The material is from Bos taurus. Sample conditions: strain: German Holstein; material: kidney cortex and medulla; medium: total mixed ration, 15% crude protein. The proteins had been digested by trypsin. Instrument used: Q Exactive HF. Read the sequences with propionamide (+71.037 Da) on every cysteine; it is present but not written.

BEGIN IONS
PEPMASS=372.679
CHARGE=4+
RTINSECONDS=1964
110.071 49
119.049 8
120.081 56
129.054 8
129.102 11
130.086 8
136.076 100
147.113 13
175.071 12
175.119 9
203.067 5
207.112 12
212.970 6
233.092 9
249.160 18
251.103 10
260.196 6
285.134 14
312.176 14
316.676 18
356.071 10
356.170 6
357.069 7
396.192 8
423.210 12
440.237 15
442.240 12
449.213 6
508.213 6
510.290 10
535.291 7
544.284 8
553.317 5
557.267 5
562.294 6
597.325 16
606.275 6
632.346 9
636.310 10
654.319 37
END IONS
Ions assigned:
147.113 → y1 +K
442.240 → y4 +TGH
557.267 → y5 +D
654.319 → y6 +P
396.192 → y7++ +H
606.275 → y11++
129.102 → y1-H2O
130.086 → y1-NH3
636.310 → y6-H2O
249.160 → a2
175.071 → internal-DS-CO
203.067 → internal-DS
285.134 → internal-FH
356.170 → internal-AFH
508.213 → internal-PDTGH
110.071 → imm. H
120.081 → imm. F
136.076 → imm. Y
Best candidate: LYDSAFHPDTGHK (confidence 0.99)
Share of listed intensity explained: 64% | Bond coverage: 6 of 12 | Protein: Sideroflexin-2 (SFXN2, Q5EA43) | Position in protein: 73-85 | Species: Bos taurus | Measured neutral mass: 1486.687 Da | Order taken from the database: L1-Y2, D3-F6, T10-H12